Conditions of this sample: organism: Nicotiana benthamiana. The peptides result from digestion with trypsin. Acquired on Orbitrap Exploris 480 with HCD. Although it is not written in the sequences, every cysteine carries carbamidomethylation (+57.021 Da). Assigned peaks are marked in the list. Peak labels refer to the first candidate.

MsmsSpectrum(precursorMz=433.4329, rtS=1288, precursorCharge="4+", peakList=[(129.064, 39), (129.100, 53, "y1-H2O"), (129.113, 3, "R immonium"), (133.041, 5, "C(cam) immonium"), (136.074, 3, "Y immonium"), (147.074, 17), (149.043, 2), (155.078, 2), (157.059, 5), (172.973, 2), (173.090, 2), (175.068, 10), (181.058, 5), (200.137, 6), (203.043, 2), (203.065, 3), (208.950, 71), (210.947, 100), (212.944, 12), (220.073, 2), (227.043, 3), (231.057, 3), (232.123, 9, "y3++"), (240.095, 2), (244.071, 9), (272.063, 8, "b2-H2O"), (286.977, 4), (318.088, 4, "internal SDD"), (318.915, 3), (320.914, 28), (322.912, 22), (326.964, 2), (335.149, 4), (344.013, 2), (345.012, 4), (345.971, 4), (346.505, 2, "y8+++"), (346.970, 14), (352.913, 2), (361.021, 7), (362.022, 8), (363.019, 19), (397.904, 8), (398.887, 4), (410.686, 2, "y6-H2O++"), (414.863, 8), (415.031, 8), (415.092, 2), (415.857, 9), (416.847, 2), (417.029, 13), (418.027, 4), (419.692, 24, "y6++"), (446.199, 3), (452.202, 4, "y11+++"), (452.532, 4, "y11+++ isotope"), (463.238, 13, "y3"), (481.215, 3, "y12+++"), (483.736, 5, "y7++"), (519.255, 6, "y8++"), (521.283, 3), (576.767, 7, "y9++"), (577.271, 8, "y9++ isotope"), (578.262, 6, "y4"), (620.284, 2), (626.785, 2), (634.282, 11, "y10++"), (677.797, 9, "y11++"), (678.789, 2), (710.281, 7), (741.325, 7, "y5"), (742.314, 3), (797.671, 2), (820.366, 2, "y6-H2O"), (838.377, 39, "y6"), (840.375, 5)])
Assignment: ECSSDDAKPYDCRK (secure, 99%)
Mods: only the fixed ones | Elemental formula: C68H107N21O28S2 | Mass error: -0.6 ppm | Intensity explained: 32% | Neutral mass: 1729.702 Da | Residues whose order the peaks leave open: E1-C2, C12-K14